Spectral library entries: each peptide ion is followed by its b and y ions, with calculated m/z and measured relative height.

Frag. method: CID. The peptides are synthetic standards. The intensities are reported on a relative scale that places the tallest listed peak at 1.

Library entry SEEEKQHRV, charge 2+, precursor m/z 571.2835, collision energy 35
Mz = 217.082, abundance = 0.20, annotation = b2
Mz = 274.187, abundance = 0.24, annotation = y2
Mz = 334.204, abundance = 0.09, annotation = y5²⁺
Mz = 346.124, abundance = 0.12, annotation = b3
Mz = 398.725, abundance = 0.17, annotation = y6²⁺
Mz = 411.246, abundance = 0.58, annotation = y3
Mz = 463.246, abundance = 0.50, annotation = y7²⁺
Mz = 475.167, abundance = 0.51, annotation = b4
Mz = 512.744, abundance = 1.00, annotation = b8²⁺
Mz = 527.767, abundance = 0.09, annotation = y8²⁺
Mz = 539.305, abundance = 0.81, annotation = y4
Mz = 603.262, abundance = 0.03, annotation = b5
Mz = 667.400, abundance = 0.55, annotation = y5
Mz = 731.321, abundance = 0.18, annotation = b6
Mz = 796.442, abundance = 0.43, annotation = y6
Mz = 868.380, abundance = 0.15, annotation = b7
Mz = 925.485, abundance = 0.10, annotation = y7
Mz = 1054.528, abundance = 0.01, annotation = y8

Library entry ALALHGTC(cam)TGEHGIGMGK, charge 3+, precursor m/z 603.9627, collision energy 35
Mz = 185.128, abundance = 0.05, annotation = b2
Mz = 204.134, abundance = 0.02, annotation = y2
Mz = 253.144, abundance = 0.02, annotation = y5²⁺
Mz = 256.166, abundance = 0.11, annotation = b3
Mz = 281.655, abundance = 0.01, annotation = y6²⁺
Mz = 282.169, abundance = 0.01, annotation = b6²⁺
Mz = 335.175, abundance = 0.01, annotation = y3
Mz = 350.184, abundance = 0.09, annotation = y7²⁺
Mz = 369.250, abundance = 0.05, annotation = b4
Mz = 392.196, abundance = 0.06, annotation = y4
Mz = 412.708, abundance = 0.01, annotation = b8²⁺
Mz = 414.705, abundance = 0.01, annotation = y8²⁺
Mz = 443.216, abundance = 0.03, annotation = y9²⁺
Mz = 463.232, abundance = 0.06, annotation = b9²⁺
Mz = 493.740, abundance = 0.04, annotation = y10²⁺
Mz = 505.280, abundance = 0.03, annotation = y5
Mz = 506.309, abundance = 0.15, annotation = b5
Mz = 556.264, abundance = 0.02, annotation = b11²⁺
Mz = 562.302, abundance = 0.15, annotation = y6
Mz = 563.330, abundance = 0.06, annotation = b6
Mz = 573.755, abundance = 0.09, annotation = y11²⁺
Mz = 624.793, abundance = 0.10, annotation = b12²⁺
Mz = 652.790, abundance = 0.42, annotation = y13²⁺
Mz = 653.304, abundance = 0.31, annotation = b13²⁺
Mz = 664.378, abundance = 0.02, annotation = b7
Mz = 699.361, abundance = 0.11, annotation = y7
Mz = 709.846, abundance = 0.07, annotation = b14²⁺
Mz = 721.319, abundance = 1.00, annotation = y14²⁺
Mz = 738.357, abundance = 0.11, annotation = b15²⁺
Mz = 777.861, abundance = 0.22, annotation = y15²⁺
Mz = 813.380, abundance = 0.51, annotation = y16²⁺
Mz = 824.408, abundance = 0.03, annotation = b8
Mz = 828.403, abundance = 0.02, annotation = y8
Mz = 832.388, abundance = 0.13, annotation = b17²⁺
Mz = 869.922, abundance = 0.02, annotation = y17²⁺
Mz = 885.425, abundance = 0.05, annotation = y9
Mz = 925.456, abundance = 0.01, annotation = b9
Mz = 982.477, abundance = 0.01, annotation = b10
Mz = 986.472, abundance = 0.03, annotation = y10
Mz = 1111.520, abundance = 0.04, annotation = b11
Mz = 1146.503, abundance = 0.01, annotation = y11
Mz = 1247.551, abundance = 0.01, annotation = y12
Mz = 1248.579, abundance = 0.01, annotation = b12
Mz = 1304.572, abundance = 0.02, annotation = y13
Mz = 1305.600, abundance = 0.01, annotation = b13
Mz = 1418.685, abundance = 0.01, annotation = b14

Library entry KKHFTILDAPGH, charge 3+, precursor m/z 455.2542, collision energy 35
Mz = 129.102, abundance = 0.02, annotation = b2²⁺
Mz = 155.579, abundance = 0.01, annotation = y3²⁺
Mz = 156.077, abundance = 0.13, annotation = y1
Mz = 191.098, abundance = 0.01, annotation = y4²⁺
Mz = 213.098, abundance = 0.04, annotation = y2
Mz = 248.611, abundance = 0.04, annotation = y5²⁺
Mz = 257.197, abundance = 0.11, annotation = b2
Mz = 271.166, abundance = 0.01, annotation = b4²⁺
Mz = 305.153, abundance = 0.15, annotation = y6²⁺
Mz = 310.151, abundance = 0.40, annotation = y3
Mz = 321.690, abundance = 0.12, annotation = b5²⁺
Mz = 361.695, abundance = 0.09, annotation = y7²⁺
Mz = 378.232, abundance = 0.58, annotation = b6²⁺
Mz = 381.188, abundance = 0.34, annotation = y4
Mz = 394.256, abundance = 0.04, annotation = b3
Mz = 412.219, abundance = 0.09, annotation = y8²⁺
Mz = 434.774, abundance = 1.00, annotation = b7²⁺
Mz = 485.753, abundance = 0.03, annotation = y9²⁺
Mz = 492.287, abundance = 0.30, annotation = b8²⁺
Mz = 496.215, abundance = 0.81, annotation = y5
Mz = 527.806, abundance = 0.19, annotation = b9²⁺
Mz = 541.325, abundance = 0.05, annotation = b4
Mz = 554.283, abundance = 0.38, annotation = y10²⁺
Mz = 576.332, abundance = 0.02, annotation = b10²⁺
Mz = 604.843, abundance = 0.29, annotation = b11²⁺
Mz = 609.299, abundance = 0.66, annotation = y6
Mz = 618.330, abundance = 0.10, annotation = y11²⁺
Mz = 642.372, abundance = 0.07, annotation = b5
Mz = 722.383, abundance = 0.13, annotation = y7
Mz = 755.456, abundance = 0.11, annotation = b6
Mz = 823.431, abundance = 0.03, annotation = y8
Mz = 868.540, abundance = 0.01, annotation = b7
Mz = 970.499, abundance = 0.01, annotation = y9
Mz = 983.567, abundance = 0.01, annotation = b8
Mz = 1054.604, abundance = 0.01, annotation = b9
Mz = 1107.558, abundance = 0.01, annotation = y10

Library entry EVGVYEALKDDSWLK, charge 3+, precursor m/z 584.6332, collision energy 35
Mz = 229.118, abundance = 0.01, annotation = b2
Mz = 260.197, abundance = 0.01, annotation = y2
Mz = 286.140, abundance = 0.01, annotation = b3
Mz = 324.671, abundance = 0.01, annotation = y5²⁺
Mz = 382.185, abundance = 0.01, annotation = y6²⁺
Mz = 385.208, abundance = 0.01, annotation = b4
Mz = 446.232, abundance = 0.03, annotation = y7²⁺
Mz = 446.276, abundance = 0.03, annotation = y3
Mz = 495.269, abundance = 0.01, annotation = b9²⁺
Mz = 502.774, abundance = 0.02, annotation = y8²⁺
Mz = 533.308, abundance = 0.01, annotation = y4
Mz = 538.293, abundance = 0.02, annotation = y9²⁺
Mz = 548.271, abundance = 0.01, annotation = b5
Mz = 602.814, abundance = 0.07, annotation = y10²⁺
Mz = 648.335, abundance = 0.01, annotation = y5
Mz = 653.812, abundance = 0.01, annotation = b12²⁺
Mz = 677.314, abundance = 0.01, annotation = b6
Mz = 684.346, abundance = 1.00, annotation = y11²⁺
Mz = 733.880, abundance = 0.02, annotation = y12²⁺
Mz = 762.391, abundance = 0.25, annotation = y13²⁺
Mz = 763.362, abundance = 0.05, annotation = y6
Mz = 803.393, abundance = 0.01, annotation = b14²⁺
Mz = 811.925, abundance = 0.01, annotation = y14²⁺
Mz = 861.435, abundance = 0.01, annotation = b8
Mz = 891.457, abundance = 0.01, annotation = y7

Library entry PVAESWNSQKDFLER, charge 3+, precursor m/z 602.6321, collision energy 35
Mz = 175.119, abundance = 0.01, annotation = y1
Mz = 197.128, abundance = 0.04, annotation = b2
Mz = 209.126, abundance = 0.01, annotation = y3²⁺
Mz = 268.166, abundance = 0.02, annotation = b3
Mz = 304.162, abundance = 0.01, annotation = y2
Mz = 397.208, abundance = 0.01, annotation = b4
Mz = 404.222, abundance = 0.01, annotation = y6²⁺
Mz = 417.246, abundance = 0.01, annotation = y3
Mz = 468.251, abundance = 0.01, annotation = y7²⁺
Mz = 484.240, abundance = 0.01, annotation = b5
Mz = 511.767, abundance = 0.01, annotation = y8²⁺
Mz = 564.278, abundance = 0.03, annotation = b10²⁺
Mz = 564.314, abundance = 0.03, annotation = y4
Mz = 568.788, abundance = 0.02, annotation = y9²⁺
Mz = 621.791, abundance = 0.01, annotation = b11²⁺
Mz = 661.828, abundance = 0.02, annotation = y10²⁺
Mz = 670.320, abundance = 0.01, annotation = b6
Mz = 679.341, abundance = 0.03, annotation = y5
Mz = 705.344, abundance = 0.11, annotation = y11²⁺
Mz = 751.867, abundance = 0.01, annotation = b13²⁺
Mz = 769.865, abundance = 0.10, annotation = y12²⁺
Mz = 784.362, abundance = 0.01, annotation = b7
Mz = 805.384, abundance = 1.00, annotation = y13²⁺
Mz = 807.436, abundance = 0.02, annotation = y6
Mz = 854.918, abundance = 0.15, annotation = y14²⁺
Mz = 871.394, abundance = 0.01, annotation = b8
Mz = 935.495, abundance = 0.01, annotation = y7
Mz = 999.453, abundance = 0.01, annotation = b9
Mz = 1022.527, abundance = 0.01, annotation = y8
Mz = 1127.548, abundance = 0.01, annotation = b10
Mz = 1136.569, abundance = 0.01, annotation = y9
Mz = 1242.575, abundance = 0.01, annotation = b11
Mz = 1322.649, abundance = 0.01, annotation = y10
Mz = 1389.643, abundance = 0.01, annotation = b12
Mz = 1409.681, abundance = 0.01, annotation = y11

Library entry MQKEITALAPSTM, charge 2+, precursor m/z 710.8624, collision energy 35
Mz = 251.106, abundance = 0.04, annotation = y2
Mz = 260.106, abundance = 0.02, annotation = b2
Mz = 338.138, abundance = 0.01, annotation = y3
Mz = 366.191, abundance = 0.01, annotation = b6²⁺
Mz = 388.201, abundance = 0.01, annotation = b3
Mz = 401.710, abundance = 0.01, annotation = b7²⁺
Mz = 435.191, abundance = 0.62, annotation = y4
Mz = 458.252, abundance = 0.01, annotation = b8²⁺
Mz = 493.771, abundance = 0.01, annotation = b9²⁺
Mz = 506.228, abundance = 0.74, annotation = y5
Mz = 517.244, abundance = 0.02, annotation = b4
Mz = 542.297, abundance = 0.01, annotation = b10²⁺
Mz = 581.313, abundance = 0.01, annotation = y11²⁺
Mz = 585.813, abundance = 0.01, annotation = b11²⁺
Mz = 619.312, abundance = 0.13, annotation = y6
Mz = 630.328, abundance = 0.13, annotation = b5
Mz = 636.337, abundance = 0.04, annotation = b12²⁺
Mz = 645.342, abundance = 0.02, annotation = y12²⁺
Mz = 690.349, abundance = 0.07, annotation = y7
Mz = 731.376, abundance = 0.08, annotation = b6
Mz = 791.397, abundance = 0.12, annotation = y8
Mz = 802.413, abundance = 0.17, annotation = b7
Mz = 904.481, abundance = 0.02, annotation = y9
Mz = 915.497, abundance = 0.91, annotation = b8
Mz = 986.534, abundance = 1.00, annotation = b9
Mz = 1033.523, abundance = 0.02, annotation = y10
Mz = 1083.587, abundance = 0.01, annotation = b10
Mz = 1161.618, abundance = 0.06, annotation = y11
Mz = 1170.619, abundance = 0.03, annotation = b11
Mz = 1271.666, abundance = 0.01, annotation = b12
Mz = 1289.677, abundance = 0.01, annotation = y12

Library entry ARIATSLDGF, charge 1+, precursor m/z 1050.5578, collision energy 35
Mz = 338.135, abundance = 0.01, annotation = y3
Mz = 341.230, abundance = 0.01, annotation = b3
Mz = 412.267, abundance = 0.01, annotation = b4
Mz = 451.219, abundance = 0.01, annotation = y4
Mz = 513.314, abundance = 0.01, annotation = b5
Mz = 538.251, abundance = 0.01, annotation = y5
Mz = 600.346, abundance = 0.01, annotation = b6
Mz = 639.298, abundance = 0.01, annotation = y6
Mz = 710.336, abundance = 0.01, annotation = y7
Mz = 713.430, abundance = 0.01, annotation = b7
Mz = 823.420, abundance = 0.01, annotation = y8
Mz = 828.457, abundance = 1.00, annotation = b8
Mz = 885.479, abundance = 0.03, annotation = b9
Mz = 979.521, abundance = 0.01, annotation = y9

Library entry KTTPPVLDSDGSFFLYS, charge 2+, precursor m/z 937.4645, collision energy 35
Mz = 269.113, abundance = 0.01, annotation = y2
Mz = 331.198, abundance = 0.06, annotation = b3
Mz = 382.197, abundance = 0.02, annotation = y3
Mz = 428.250, abundance = 0.01, annotation = b4
Mz = 470.261, abundance = 0.02, annotation = b9²⁺
Mz = 525.303, abundance = 0.01, annotation = b5
Mz = 529.266, abundance = 0.02, annotation = y4
Mz = 556.285, abundance = 0.01, annotation = b11²⁺
Mz = 599.801, abundance = 0.01, annotation = b12²⁺
Mz = 624.372, abundance = 0.09, annotation = b6
Mz = 673.335, abundance = 0.02, annotation = b13²⁺
Mz = 676.334, abundance = 0.02, annotation = y5
Mz = 737.456, abundance = 0.19, annotation = b7
Mz = 746.870, abundance = 0.11, annotation = b14²⁺
Mz = 763.366, abundance = 0.04, annotation = y6
Mz = 803.412, abundance = 0.51, annotation = b15²⁺
Mz = 820.388, abundance = 0.05, annotation = y7
Mz = 852.483, abundance = 0.11, annotation = b8
Mz = 884.943, abundance = 1.00, annotation = b16²⁺
Mz = 1022.447, abundance = 0.05, annotation = y9
Mz = 1054.542, abundance = 0.06, annotation = b10
Mz = 1111.563, abundance = 0.02, annotation = b11
Mz = 1137.474, abundance = 0.05, annotation = y10
Mz = 1198.595, abundance = 0.07, annotation = b12
Mz = 1250.558, abundance = 0.06, annotation = y11
Mz = 1345.663, abundance = 0.10, annotation = b13
Mz = 1349.626, abundance = 0.01, annotation = y12
Mz = 1446.679, abundance = 0.01, annotation = y13
Mz = 1492.732, abundance = 0.13, annotation = b14
Mz = 1543.731, abundance = 0.13, annotation = y14
Mz = 1605.816, abundance = 0.13, annotation = b15
Mz = 1644.779, abundance = 0.01, annotation = y15
Mz = 1745.827, abundance = 0.01, annotation = y16

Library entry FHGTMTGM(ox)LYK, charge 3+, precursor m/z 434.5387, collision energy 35
Mz = 143.071, abundance = 0.04, annotation = b2²⁺
Mz = 147.113, abundance = 0.28, annotation = y1
Mz = 212.134, abundance = 0.03, annotation = y3²⁺
Mz = 222.106, abundance = 0.01, annotation = b4²⁺
Mz = 285.135, abundance = 0.46, annotation = b2
Mz = 287.626, abundance = 0.20, annotation = b5²⁺
Mz = 310.176, abundance = 0.47, annotation = y2
Mz = 314.162, abundance = 0.59, annotation = y5²⁺
Mz = 338.150, abundance = 0.46, annotation = b6²⁺
Mz = 342.156, abundance = 0.68, annotation = b3
Mz = 364.686, abundance = 0.73, annotation = y6²⁺
Mz = 366.660, abundance = 0.11, annotation = b7²⁺
Mz = 430.206, abundance = 0.03, annotation = y7²⁺
Mz = 440.178, abundance = 0.09, annotation = b8²⁺
Mz = 443.204, abundance = 0.09, annotation = b4
Mz = 480.730, abundance = 0.18, annotation = y8²⁺
Mz = 496.720, abundance = 0.34, annotation = b9²⁺
Mz = 509.241, abundance = 0.06, annotation = y9²⁺
Mz = 570.296, abundance = 0.62, annotation = y4
Mz = 574.244, abundance = 0.37, annotation = b5
Mz = 577.770, abundance = 0.90, annotation = y10²⁺
Mz = 578.252, abundance = 1.00, annotation = b10²⁺
Mz = 627.317, abundance = 0.87, annotation = y5
Mz = 675.292, abundance = 0.10, annotation = b6
Mz = 728.365, abundance = 0.45, annotation = y6
Mz = 732.313, abundance = 0.02, annotation = b7
Mz = 859.405, abundance = 0.01, annotation = y7
Mz = 879.349, abundance = 0.01, annotation = b8
Mz = 992.433, abundance = 0.01, annotation = b9